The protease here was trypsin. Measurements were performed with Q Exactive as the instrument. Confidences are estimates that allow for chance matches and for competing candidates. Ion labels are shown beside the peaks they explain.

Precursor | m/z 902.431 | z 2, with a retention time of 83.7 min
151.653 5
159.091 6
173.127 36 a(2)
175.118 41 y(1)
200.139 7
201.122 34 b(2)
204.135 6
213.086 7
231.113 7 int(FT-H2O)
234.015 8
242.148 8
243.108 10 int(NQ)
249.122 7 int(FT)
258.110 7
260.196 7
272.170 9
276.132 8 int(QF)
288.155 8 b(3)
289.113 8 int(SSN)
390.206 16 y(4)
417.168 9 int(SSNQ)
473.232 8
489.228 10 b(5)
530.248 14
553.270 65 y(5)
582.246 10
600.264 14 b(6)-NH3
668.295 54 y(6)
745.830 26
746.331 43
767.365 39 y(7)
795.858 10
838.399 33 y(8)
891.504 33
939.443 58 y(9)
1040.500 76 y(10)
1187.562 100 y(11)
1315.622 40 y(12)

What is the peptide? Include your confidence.
  SLSSNQFTTAVDYGSAR, probability 0.99